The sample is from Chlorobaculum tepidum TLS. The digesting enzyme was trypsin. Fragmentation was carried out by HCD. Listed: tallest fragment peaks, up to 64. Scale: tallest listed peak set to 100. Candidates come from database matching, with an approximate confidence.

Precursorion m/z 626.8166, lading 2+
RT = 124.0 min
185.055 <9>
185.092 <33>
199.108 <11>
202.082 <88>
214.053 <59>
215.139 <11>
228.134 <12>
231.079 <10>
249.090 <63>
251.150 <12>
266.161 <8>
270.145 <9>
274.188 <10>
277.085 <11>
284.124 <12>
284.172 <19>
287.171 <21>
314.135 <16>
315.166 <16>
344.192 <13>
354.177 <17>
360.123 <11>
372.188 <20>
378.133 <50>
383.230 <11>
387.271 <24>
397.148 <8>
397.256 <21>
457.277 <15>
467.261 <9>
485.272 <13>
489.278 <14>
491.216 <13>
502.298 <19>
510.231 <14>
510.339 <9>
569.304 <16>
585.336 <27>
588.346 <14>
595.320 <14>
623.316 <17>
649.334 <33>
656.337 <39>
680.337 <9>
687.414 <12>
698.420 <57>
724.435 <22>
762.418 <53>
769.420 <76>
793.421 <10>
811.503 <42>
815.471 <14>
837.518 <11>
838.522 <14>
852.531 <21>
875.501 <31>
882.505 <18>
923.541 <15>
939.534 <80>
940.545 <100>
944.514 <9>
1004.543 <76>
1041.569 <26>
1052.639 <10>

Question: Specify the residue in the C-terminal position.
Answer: That is arginine (R).

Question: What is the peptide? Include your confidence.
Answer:
1. TM(+15.99)ELLM(+15.99)DLVR: firm, 99%

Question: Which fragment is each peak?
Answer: 185.092 b2-CH4SO, 231.079 b2-H2O, 249.090 b2, 274.188 y2, 314.135 b3-CH4SO, 360.123 b3-H2O, 378.133 b3, 387.271 y3, 485.272 y4-NH3, 491.216 b4, 502.298 y4, 585.336 y5-CH4SO, 649.334 y5, 698.420 y6-CH4SO, 762.418 y6, 811.503 y7-CH4SO, 875.501 y7, 940.545 y8-CH4SO, 1004.543 y8
Probably co-isolated: KSAAGPLVIPEGAVVVAGSR (3+, m/z 626.70): 287.171 b3, 489.278 y5, 588.346 y6, 687.414 y7, 724.435 b8, 815.471 y9, 837.518 b9, 944.514 y10, 1041.569 y11